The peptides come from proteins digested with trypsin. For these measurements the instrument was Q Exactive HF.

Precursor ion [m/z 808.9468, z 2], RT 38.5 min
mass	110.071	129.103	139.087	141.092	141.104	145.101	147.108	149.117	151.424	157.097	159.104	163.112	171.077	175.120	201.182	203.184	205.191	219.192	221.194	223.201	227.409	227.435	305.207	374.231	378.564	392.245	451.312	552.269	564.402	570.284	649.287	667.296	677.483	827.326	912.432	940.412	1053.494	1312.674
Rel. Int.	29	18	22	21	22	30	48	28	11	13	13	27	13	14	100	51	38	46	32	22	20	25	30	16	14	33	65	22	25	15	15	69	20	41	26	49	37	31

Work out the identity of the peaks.
y1 +K(+304.21) (451.312); y2 +L (564.402); y3 +L (677.483); b1 +(+304.21)-S (392.245); b2 +C(+57.02) (552.269); b3 +N(+0.98) (667.296); b4 +C(+57.02) (827.326); b5 +L (940.412); b6 +L (1053.494); b3-H2O (649.287)

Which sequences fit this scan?
  (+304.21)-SC(+57.02)N(+0.98)C(+57.02)LLLK(+304.21) [almost certain]

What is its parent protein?
phosphopyruvate hydratase (A0A8C2RIZ0), residues 402 to 409; number of other genes with the same peptide: 9.

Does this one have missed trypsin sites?
Missed cleavages: none.